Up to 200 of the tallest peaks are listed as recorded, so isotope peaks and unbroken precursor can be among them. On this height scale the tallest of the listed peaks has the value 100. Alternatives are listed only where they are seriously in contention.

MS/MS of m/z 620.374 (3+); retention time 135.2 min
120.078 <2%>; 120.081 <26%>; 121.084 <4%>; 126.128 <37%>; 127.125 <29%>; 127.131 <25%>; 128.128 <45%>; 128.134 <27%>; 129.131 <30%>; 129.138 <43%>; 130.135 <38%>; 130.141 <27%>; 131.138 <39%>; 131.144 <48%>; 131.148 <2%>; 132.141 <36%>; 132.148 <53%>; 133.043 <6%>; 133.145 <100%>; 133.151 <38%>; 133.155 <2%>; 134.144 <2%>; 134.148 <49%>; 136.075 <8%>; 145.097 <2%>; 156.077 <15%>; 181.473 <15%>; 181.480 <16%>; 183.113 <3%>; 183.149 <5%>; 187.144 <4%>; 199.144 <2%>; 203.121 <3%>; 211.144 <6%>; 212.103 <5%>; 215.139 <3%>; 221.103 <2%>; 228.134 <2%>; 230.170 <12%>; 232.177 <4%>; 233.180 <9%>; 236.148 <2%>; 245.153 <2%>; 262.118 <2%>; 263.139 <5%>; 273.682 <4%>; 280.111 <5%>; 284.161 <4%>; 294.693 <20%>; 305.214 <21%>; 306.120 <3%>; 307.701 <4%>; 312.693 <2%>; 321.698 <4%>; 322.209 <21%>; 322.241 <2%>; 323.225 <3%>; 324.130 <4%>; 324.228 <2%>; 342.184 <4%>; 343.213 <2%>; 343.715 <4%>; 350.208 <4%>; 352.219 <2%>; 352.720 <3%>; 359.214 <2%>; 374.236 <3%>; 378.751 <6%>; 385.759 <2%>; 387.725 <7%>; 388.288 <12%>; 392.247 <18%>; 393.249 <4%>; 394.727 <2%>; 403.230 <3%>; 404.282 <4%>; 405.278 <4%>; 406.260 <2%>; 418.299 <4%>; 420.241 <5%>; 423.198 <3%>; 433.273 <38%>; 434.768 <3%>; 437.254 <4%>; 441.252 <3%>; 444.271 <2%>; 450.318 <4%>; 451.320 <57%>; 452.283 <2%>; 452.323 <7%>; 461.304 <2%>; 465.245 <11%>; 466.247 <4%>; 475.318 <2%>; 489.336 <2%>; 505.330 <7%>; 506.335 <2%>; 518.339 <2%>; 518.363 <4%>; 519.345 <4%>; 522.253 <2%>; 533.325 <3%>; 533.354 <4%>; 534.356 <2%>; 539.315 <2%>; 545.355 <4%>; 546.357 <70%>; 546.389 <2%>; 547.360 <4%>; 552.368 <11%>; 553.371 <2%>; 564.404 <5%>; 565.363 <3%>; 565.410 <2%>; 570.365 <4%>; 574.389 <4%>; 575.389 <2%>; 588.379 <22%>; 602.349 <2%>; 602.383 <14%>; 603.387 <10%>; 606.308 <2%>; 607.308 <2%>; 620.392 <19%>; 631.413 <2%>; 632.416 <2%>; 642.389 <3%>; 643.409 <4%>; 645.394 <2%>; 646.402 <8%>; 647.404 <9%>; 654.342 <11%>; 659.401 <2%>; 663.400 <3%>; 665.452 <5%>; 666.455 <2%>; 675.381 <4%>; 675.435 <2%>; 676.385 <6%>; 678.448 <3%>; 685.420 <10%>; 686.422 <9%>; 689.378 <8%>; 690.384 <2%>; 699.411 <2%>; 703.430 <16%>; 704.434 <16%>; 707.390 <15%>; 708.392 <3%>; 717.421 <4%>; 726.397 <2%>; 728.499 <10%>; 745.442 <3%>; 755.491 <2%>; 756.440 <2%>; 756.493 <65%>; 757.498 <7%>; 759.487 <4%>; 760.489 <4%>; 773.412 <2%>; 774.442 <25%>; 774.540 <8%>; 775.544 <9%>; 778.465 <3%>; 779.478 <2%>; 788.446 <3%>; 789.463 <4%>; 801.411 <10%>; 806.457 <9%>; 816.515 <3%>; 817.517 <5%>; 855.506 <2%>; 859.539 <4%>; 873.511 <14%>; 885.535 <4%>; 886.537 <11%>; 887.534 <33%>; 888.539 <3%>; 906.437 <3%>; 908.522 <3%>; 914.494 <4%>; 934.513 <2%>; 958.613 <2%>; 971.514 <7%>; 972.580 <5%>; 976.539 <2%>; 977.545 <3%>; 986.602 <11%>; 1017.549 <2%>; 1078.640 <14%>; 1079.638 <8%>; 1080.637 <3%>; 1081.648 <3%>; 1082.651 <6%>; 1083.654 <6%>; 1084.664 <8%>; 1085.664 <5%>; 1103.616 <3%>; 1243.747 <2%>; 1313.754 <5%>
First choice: (tmtpro)-QLPIMVVGEHK(tmtpro)
Chance of being right: 50%
Close rivals: (tmtpro)-QLPLMVVGEHK(tmtpro) - 50%
Mass alone cannot separate the I and L versions.
Peak identities (first sequence): reporter at 133.15 | b2+ at 546.36 | b4+ at 756.49 | y1+ at 451.32 | reporter at 132.15 | reporter at 134.15 | reporter at 131.14 | reporter at 128.13 | reporter at 129.14 | reporter at 131.14 | reporter at 130.14 | reporter at 133.15 | b1+ at 433.27 | reporter at 126.13 | reporter at 132.14 | b5+ at 887.53 | reporter at 129.13 | reporter at 127.13 | reporter at 128.13 | reporter at 130.14 | reporter at 127.13 | y4+ at 774.44 | y2+ at 588.38 | whole tag at 305.21 | y2++ at 294.69 | y5+ at 873.51 | b6+ at 986.60 | a4+ at 728.50 | y1+ M+1 at 452.32 | y4++ at 387.73 | b4+ M+1 at 757.50 | int. LP at 211.14 | int. LP-CO at 183.15 | y9+ at 1313.75 | y6+ at 972.58 | a1+ at 405.28 | a2+ at 518.36 | a5+ at 859.54 | b3+ at 643.41 | int. GEH at 324.13 | y3-H2O++ at 350.21 | y2-H2O+ at 570.37 | b2+ M+1 at 547.36 | int. PIM at 342.18 | y3+ at 717.42 | b5+ M+1 at 888.54 | int. PIMV at 441.25 | int. VGEH at 423.20 | int. GEH-H2O at 306.12 | y7+ at 1103.62 | int. LPI at 324.23 | reporter at 133.16 | reporter at 131.15 | int. VV at 199.14 | a6+ at 958.61 | y3-H2O+ at 699.41 | y5-H2O+ at 855.51 | y3++ at 359.21 | reporter at 134.14

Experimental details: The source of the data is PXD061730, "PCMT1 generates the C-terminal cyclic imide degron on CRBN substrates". Organisms in this study: Homo sapiens and Mus musculus. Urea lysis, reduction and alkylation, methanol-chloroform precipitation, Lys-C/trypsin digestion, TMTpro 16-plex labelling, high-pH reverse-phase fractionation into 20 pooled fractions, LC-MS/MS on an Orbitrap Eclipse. The protein sample was treated with trypsin for digestion. How were the spectra acquired? On Orbitrap Eclipse, using HCD.